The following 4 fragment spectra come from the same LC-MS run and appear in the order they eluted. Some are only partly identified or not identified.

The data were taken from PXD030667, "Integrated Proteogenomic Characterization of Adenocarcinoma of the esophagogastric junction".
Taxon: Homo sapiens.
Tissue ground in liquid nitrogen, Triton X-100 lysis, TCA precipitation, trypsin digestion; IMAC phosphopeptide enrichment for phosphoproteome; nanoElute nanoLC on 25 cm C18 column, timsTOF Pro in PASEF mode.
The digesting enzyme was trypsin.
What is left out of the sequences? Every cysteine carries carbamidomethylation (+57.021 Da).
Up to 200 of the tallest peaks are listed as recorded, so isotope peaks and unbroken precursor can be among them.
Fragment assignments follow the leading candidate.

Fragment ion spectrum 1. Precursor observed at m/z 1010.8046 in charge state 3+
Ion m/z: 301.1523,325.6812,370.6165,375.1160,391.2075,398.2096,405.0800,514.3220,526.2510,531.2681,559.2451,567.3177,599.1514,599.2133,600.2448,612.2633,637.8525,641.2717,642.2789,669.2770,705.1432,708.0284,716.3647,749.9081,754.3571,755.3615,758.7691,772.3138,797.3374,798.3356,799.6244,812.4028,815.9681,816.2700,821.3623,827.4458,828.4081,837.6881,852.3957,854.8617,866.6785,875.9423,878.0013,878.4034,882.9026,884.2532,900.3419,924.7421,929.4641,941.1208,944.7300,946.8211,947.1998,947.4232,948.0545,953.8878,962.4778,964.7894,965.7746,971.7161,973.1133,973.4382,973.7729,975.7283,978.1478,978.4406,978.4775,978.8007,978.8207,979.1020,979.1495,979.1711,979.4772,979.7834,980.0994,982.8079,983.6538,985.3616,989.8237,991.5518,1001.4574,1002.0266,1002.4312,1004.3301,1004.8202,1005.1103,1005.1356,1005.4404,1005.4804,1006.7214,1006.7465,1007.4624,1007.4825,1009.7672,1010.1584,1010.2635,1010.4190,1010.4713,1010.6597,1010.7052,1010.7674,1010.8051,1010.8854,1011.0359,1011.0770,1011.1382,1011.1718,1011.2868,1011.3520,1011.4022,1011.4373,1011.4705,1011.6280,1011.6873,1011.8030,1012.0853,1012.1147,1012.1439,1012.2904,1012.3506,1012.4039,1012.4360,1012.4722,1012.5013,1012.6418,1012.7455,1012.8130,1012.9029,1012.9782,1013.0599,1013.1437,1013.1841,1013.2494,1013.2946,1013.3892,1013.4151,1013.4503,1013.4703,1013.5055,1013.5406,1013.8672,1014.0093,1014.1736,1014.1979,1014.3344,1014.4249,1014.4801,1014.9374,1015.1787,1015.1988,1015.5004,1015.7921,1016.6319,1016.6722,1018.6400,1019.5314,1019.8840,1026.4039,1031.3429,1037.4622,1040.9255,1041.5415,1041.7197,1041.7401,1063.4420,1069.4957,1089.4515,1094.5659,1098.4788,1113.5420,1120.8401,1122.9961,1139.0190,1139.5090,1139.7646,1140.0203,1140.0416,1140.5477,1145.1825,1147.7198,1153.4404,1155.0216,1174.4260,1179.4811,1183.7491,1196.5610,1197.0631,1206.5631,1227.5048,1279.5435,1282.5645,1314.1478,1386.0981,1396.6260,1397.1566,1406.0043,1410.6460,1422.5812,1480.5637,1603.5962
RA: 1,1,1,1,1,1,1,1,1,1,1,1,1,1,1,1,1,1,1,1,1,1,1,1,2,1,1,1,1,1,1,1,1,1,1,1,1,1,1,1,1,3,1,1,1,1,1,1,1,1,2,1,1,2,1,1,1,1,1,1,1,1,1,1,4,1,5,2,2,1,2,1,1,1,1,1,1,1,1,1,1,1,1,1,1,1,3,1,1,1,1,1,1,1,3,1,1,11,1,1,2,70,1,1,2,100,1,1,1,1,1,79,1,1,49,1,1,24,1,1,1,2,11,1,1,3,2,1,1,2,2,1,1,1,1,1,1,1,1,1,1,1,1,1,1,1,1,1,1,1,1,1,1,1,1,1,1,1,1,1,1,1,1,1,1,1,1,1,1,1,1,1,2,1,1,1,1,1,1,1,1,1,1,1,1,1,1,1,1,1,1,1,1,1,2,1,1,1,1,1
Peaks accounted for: parent-H3PO4+++ iso1 (978.48); parent-H3PO4+++ (978.15); parent-NH3+++ (1005.14); parent-H3PO4+++ iso2 (978.82); parent-H3PO4+++ iso3 (979.15); b7+ (754.36); y20++ (1139.02); b5+ (526.25); b10+ (1037.46); y25++ (1410.65); b25++ (1386.10); b7+ iso1 (755.36); b6+ (641.27)
Peptide candidates:
1. LPGEEDLPGEEDLPEVKPKS[Phospho]EEEGSLK [less likely, 20%]
2. LPGEEDLPGEEDLPEVKPKSEEEGS[Phospho]LK [less likely, 10%]
3. something else [more likely than not, 70%]
The site of the modification is ambiguous.

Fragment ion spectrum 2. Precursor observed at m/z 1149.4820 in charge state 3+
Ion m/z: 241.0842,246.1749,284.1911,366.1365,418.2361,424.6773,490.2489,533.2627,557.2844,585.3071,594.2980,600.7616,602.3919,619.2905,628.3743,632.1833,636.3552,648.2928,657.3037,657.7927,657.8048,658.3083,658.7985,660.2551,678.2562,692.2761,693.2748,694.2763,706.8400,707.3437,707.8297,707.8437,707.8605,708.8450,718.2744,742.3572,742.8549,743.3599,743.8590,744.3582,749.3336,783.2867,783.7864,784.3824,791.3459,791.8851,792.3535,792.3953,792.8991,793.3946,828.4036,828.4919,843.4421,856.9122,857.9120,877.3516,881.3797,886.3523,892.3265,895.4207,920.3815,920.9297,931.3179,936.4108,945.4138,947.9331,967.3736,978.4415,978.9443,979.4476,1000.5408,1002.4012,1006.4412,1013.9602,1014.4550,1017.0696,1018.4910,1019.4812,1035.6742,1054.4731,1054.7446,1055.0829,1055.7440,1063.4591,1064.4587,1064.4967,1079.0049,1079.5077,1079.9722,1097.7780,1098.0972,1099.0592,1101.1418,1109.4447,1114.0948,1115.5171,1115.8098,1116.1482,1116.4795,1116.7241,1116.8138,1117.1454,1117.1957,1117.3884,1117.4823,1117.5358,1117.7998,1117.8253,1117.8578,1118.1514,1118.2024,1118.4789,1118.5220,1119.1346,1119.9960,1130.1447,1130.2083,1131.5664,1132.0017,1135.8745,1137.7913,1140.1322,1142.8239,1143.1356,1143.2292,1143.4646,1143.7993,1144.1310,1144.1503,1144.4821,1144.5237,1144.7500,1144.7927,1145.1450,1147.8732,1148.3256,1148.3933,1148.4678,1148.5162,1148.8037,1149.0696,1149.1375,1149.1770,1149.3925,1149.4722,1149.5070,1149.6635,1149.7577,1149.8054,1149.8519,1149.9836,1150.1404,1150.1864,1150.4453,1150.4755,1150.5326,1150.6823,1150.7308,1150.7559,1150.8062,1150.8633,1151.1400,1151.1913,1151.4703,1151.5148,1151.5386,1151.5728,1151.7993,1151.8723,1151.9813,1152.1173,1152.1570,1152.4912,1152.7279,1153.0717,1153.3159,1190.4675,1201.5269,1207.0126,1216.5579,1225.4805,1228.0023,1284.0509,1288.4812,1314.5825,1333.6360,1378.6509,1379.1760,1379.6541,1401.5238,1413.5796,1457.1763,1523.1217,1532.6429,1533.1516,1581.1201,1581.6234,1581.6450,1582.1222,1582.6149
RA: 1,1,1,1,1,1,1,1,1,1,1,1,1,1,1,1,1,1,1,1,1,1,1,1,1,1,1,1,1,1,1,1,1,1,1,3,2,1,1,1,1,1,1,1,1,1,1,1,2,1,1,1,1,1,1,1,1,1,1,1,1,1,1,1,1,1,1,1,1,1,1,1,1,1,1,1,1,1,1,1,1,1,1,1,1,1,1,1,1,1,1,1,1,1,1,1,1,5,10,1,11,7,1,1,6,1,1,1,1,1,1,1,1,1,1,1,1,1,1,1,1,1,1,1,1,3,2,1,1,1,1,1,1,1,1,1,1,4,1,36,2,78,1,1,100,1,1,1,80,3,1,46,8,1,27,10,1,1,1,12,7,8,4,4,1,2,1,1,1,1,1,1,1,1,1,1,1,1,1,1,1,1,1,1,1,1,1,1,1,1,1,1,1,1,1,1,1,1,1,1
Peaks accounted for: parent+++ iso1 (1149.47); parent+++ (1149.14); parent-NH3+++ (1143.46); parent-NH3+++ iso1 (1143.80); b8+ (828.49); parent-H2O+++ (1143.14); y27++ iso2 (1582.12); y27++ iso3 (1582.61); y12++ (718.27); y27++ iso1 (1581.62); y4+ (533.26); parent-NH3+++ iso2 (1144.13); b6+ (628.37); y27++ (1581.12); y14-H3PO4+ (1581.65); b20++ (1120.00); y3+ (418.24); y5+ (648.29); b10+ (1000.54); y7-H3PO4++ (424.68); b28-H3PO4++ (1523.12); b22++ (1207.01); y10-H3PO4+ (1109.44)
Peptide candidates:
1. GVKPVFSIGDEEEYDTDEIDSSSMS[Phospho]DDDRK picked at isotope +1 [less likely, 25%]
2. GVKPVFSIGDEEEYDTDEIDSSS[Phospho]MSDDDRK picked at isotope +1 [less likely, 20%]
3. GVKPVFSIGDEEEYDTDEIDS[Phospho]SSMSDDDRK picked at isotope +1 [less likely, 20%]
4. GVKPVFSIGDEEEYDTDEIDSS[Phospho]SMSDDDRK picked at isotope +1 [less likely, 15%]
5. something else [less likely, 20%]
The site of the modification is ambiguous.

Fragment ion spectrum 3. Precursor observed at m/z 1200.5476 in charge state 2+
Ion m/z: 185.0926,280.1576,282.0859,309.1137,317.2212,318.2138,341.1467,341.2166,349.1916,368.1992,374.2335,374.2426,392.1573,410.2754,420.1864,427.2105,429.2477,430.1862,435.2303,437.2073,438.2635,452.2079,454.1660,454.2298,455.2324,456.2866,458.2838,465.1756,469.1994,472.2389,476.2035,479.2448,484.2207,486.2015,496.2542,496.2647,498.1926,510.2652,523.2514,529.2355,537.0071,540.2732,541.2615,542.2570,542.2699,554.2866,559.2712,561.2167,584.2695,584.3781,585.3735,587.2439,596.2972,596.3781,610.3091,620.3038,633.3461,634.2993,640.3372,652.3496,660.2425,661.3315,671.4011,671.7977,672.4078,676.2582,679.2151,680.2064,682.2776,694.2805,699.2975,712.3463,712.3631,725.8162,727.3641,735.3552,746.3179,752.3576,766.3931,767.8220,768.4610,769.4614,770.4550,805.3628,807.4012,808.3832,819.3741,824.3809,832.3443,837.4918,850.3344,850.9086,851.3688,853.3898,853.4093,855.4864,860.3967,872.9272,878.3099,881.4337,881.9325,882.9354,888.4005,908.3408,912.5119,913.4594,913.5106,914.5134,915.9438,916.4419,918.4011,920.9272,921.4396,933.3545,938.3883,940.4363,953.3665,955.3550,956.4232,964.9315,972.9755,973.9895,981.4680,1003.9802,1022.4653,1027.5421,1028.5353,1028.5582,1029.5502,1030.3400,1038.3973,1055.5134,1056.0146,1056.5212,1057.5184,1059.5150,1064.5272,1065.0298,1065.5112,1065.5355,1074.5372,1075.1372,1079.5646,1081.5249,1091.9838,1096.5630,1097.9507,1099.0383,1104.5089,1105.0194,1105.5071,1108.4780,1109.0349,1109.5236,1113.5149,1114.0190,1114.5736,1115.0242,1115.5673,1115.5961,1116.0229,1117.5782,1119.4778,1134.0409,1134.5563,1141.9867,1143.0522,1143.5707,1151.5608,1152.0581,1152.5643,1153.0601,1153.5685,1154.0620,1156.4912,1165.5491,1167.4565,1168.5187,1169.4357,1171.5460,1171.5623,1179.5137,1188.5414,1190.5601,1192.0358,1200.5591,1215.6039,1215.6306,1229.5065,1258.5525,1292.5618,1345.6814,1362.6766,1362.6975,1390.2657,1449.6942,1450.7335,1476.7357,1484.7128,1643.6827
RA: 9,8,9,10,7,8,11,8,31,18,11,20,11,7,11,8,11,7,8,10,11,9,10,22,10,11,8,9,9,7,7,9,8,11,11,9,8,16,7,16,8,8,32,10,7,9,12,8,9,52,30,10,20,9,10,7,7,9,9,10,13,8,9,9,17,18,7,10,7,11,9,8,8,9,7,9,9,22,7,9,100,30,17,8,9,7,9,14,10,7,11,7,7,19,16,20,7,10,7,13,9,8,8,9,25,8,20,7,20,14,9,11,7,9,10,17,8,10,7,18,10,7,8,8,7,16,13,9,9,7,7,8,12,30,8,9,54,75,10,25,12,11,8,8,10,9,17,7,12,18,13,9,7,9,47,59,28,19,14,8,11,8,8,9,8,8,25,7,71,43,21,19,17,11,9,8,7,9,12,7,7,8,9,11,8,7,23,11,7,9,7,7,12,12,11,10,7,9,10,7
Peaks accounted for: y8+ (768.46); y22-H3PO4++ iso1 (1065.03); parent-H3PO4++ (1151.56); y22++ iso1 (1114.02); y22-H3PO4++ (1064.53); y6+ (584.38); y22++ (1113.51); parent-H3PO4++ iso1 (1152.06); b6-H3PO4+ (541.26); y8+ iso1 (769.46); y12+ (1114.57); y22-H3PO4++ iso2 (1065.54); y10+ (912.51); b5-H2O+ (454.23); b8-H3PO4+ (752.36); parent-H3PO4++ iso2 (1152.56); y10+ iso1 (913.51); y19-H3PO4++ (915.94); y4+ (374.24); y9+ (855.49); parent-H3PO4++ iso3 (1153.06); y22-NH3++ (1105.02); y19++ (964.93); b10-H3PO4+ (940.44); b9-H3PO4+ (853.41); y11+ (1027.54); y19-H3PO4++ iso1 (916.44); y12+ iso1 (1115.57); y17-NH3++ (824.38); y18++ (881.43); y22-H2O++ (1104.51); y14+ (1362.70); b8+ (850.33); b4-H2O+ (341.15); y13+ (1215.63); b5-H2O+ iso1 (455.23); y18-NH3++ (872.93); y15+ (1449.69); y18++ iso1 (881.93); b9-H2O+ (933.35); PSIS[Phospho] internal (465.18); y7+ (671.40); SP internal (185.09); y12-H2O+ (1096.56); b12-H3PO4+ (1188.54); parent-NH3++ (1192.04); LGGI internal (341.22); b6-H3PO4+ iso1 (542.27); y9-H2O+ (837.49); y19-NH3++ (956.42); b11-H2O+ (1167.46); parent++ (1200.56); b5+ (472.24); y3+ (317.22); y10+ iso2 (914.51); y14-NH3+ (1345.68); b10+ (1038.40)
Peptide candidates:
1. SSPSIS[Phospho]PNTSFTSDGSPSPLGGIK [highly likely, 95%]
Elemental formula: C99H159N26O41P | Explained intensity: 45% | Cleavages seen: 16 of 23 | Source protein: 5'-3' exoribonuclease 2 (XRN2, Q9H0D6) | Taxon: Homo sapiens

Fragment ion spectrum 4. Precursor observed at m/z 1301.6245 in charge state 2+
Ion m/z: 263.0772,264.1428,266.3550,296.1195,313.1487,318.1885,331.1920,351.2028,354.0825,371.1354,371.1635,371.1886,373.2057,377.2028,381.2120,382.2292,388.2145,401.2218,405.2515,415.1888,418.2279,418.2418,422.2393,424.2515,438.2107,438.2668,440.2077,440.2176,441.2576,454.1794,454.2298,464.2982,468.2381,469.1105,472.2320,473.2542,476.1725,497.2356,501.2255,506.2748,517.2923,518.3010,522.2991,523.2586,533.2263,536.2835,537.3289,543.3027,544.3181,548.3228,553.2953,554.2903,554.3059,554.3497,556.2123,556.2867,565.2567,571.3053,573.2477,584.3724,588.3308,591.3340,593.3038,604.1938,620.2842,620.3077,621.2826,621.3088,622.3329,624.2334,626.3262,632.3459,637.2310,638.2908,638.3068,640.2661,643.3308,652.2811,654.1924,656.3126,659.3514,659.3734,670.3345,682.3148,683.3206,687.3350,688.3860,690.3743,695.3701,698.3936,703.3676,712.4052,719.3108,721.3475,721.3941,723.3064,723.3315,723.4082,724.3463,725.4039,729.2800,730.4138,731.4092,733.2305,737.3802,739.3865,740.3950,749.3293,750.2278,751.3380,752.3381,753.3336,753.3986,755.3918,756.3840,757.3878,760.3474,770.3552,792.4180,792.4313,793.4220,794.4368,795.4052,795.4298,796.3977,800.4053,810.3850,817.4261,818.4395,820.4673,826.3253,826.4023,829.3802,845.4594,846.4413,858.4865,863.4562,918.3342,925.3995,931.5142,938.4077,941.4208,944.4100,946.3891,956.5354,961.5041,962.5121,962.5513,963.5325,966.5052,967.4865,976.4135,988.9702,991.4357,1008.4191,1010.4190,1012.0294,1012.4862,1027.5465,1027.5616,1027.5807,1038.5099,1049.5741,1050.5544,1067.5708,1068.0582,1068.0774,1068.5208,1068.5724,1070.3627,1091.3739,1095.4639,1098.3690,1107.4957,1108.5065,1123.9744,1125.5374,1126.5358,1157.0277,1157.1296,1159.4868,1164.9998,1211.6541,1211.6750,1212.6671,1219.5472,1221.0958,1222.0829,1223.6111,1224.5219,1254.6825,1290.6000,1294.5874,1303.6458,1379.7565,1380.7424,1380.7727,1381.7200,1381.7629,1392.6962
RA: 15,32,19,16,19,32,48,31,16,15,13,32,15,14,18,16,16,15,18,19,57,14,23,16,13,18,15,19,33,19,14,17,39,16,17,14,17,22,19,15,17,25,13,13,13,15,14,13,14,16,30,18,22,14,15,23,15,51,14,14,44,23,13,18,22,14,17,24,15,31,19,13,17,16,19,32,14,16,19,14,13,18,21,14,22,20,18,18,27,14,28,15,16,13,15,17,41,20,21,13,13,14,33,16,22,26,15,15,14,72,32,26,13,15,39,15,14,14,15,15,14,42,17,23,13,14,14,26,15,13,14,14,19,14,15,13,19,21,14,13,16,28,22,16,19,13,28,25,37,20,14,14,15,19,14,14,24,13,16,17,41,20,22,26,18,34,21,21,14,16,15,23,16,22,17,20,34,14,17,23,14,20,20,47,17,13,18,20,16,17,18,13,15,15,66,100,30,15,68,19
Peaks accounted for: b7-H3PO4+ (751.34); y15+ (1379.76); y4+ (418.23); y6-NH3+ (571.31); y3+ (331.19); y6+ (588.33); y11+ (1027.58); PSPVS internal (468.24); b11-H3PO4+ (1125.54); y16-NH3++ (731.41); b7-H3PO4+ iso1 (752.34); SPVS internal (371.19); PSPLSA internal (553.30); y9+ (817.43); y23++ iso1 (1068.08); b8-H2O+ (918.33); y21-H2O++ (966.51); y13+ (1211.65); y15++ (690.37); y23++ (1067.57); PSPV internal (381.21); y7+ (659.37); y13+ iso1 (1212.67); y5+ (517.29); b3+ (469.11); b2+ (354.08); y8-H2O+ (712.41); b3-H3PO4+ (371.14); y8+ (730.41); y9-NH3+ (800.41); b11-H3PO4+ iso1 (1126.54); b9-H3PO4+ (925.40); y23++ iso2 (1068.57)
Peptide candidates:
1. S[Phospho]WDPSPVSSTVPAPSPLSAAAVSPSK [highly likely, 85%]
2. something else [less likely, 15%]
Elemental formula: C112H177N28O41P | Explained intensity: 22% | Cleavages seen: 12 of 25 | Source protein: Reticulon-4 (RTN4, Q9NQC3) | Taxon: Homo sapiens